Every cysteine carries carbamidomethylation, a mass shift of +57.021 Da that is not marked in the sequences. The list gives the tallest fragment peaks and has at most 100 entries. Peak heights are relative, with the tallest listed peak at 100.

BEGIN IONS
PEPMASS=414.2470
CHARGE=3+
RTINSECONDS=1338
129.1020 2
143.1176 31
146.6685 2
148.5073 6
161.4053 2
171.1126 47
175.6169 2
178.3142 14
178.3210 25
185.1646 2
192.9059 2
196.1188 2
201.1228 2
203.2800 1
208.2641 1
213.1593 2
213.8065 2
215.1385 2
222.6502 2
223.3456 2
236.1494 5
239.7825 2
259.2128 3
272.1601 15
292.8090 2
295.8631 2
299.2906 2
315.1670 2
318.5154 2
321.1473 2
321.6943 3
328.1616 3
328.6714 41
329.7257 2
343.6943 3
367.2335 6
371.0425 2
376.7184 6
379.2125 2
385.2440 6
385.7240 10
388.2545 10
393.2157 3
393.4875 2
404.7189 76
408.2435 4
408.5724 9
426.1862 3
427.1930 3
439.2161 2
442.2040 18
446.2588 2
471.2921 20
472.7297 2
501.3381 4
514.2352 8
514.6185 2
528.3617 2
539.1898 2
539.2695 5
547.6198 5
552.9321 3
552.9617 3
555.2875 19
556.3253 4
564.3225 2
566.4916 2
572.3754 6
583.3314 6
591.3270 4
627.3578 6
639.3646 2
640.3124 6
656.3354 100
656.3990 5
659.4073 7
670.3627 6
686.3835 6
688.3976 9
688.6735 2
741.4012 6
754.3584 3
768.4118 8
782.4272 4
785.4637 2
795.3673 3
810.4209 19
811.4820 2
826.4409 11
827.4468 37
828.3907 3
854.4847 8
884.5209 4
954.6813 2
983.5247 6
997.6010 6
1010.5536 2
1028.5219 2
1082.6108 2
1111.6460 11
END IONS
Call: LKELASQPLNK
Conf.: confident
Mods: none; Chemical formula: C55H97N15O17; Theoretical neutral mass: 1239.7187 Da; Mass error: +0.4 ppm; Explained intensity: 20%; Observed mass: 1239.719 Da
Assignments: 129.1020 = y1-H2O+, 236.1494 = y4++, 259.2128 = c2+, 321.6943 = b6++, 343.6943 = y6++, 376.7184 = b7-H2O++, 379.2125 = y7++, 385.7240 = b7++, 388.2545 = c3+, 408.2435 = p-H2O+++, 408.5724 = p-NH3+++, 471.2921 = y4+, 501.3381 = c4+, 556.3253 = c10++, 564.3225 = y10++, 572.3754 = c5+, 583.3314 = z5+, 659.4073 = c6+, 670.3627 = z6+, 686.3835 = y6+, 741.4012 = z7+, 854.4847 = z8+, 884.5209 = c8+, 983.5247 = z9+, 997.6010 = c9+, 1111.6460 = c10+

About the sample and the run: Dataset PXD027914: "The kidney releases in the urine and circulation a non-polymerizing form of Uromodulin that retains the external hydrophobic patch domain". The proteins underwent trypsin digestion. Fragmentation = EThcD.